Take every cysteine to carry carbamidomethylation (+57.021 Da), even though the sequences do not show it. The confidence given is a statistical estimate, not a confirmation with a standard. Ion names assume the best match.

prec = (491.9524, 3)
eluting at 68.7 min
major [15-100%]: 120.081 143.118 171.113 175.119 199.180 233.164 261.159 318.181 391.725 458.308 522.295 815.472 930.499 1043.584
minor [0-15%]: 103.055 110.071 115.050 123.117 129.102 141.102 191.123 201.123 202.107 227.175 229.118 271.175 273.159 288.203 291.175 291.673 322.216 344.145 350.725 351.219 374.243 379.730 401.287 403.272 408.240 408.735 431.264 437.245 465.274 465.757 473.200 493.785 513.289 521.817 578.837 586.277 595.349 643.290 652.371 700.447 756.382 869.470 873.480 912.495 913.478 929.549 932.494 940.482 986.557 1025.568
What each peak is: 175.12 is y(1), 288.20 is y(2), 401.29 is y(3), 458.31 is y(4), 700.45 is y(5), 350.73 is y(5)^2, 815.47 is y(6), 408.24 is y(6)^2, 930.50 is y(7), 465.76 is y(7)^2, 1043.58 is y(8), 522.30 is y(8)^2, 578.84 is y(9)^2, 652.37 is y(10)^2, 171.11 is b(2), 318.18 is b(3), 431.26 is b(4), 271.18 is y(2)-17, 912.50 is y(7)-18, 913.48 is y(7)-17, 1025.57 is y(8)-18, 513.29 is y(8)-18^2, 143.12 is a(2), 403.27 is a(4), 199.18 is II-28 internal, 201.12 is ID-28 internal, 227.18 is II internal, 229.12 is ID internal, 233.16 is LF-28 internal, 261.16 is LF internal, 344.15 is IDD internal, 374.24 is LFI internal, 473.20 is DDK(gg) internal, 120.08 is F immonium
Proposed sequence: GLFIIDDK(gg)GILR
P(correct): 0.99
Other possibilities: -
Formula: C67H112N18O19; Calculated monoisotopic mass: 1472.8351 Da; Source protein: Peroxiredoxin-1 (Prdx1, P35700); Observed mass: 1472.835 Da; Stretches of unproven order: G1-L2

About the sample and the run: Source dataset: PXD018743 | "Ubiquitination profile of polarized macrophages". Origin (species): Mus musculus. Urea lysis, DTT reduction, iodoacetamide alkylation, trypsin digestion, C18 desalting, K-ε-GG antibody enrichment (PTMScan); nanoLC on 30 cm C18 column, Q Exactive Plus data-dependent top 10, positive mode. Sample details: material: macrophages; treatment: lipopolysaccharide; extract: K-ε-GG ubiquitin remnant peptide enrichment. Digestion was done with trypsin. Fragmented using HCD.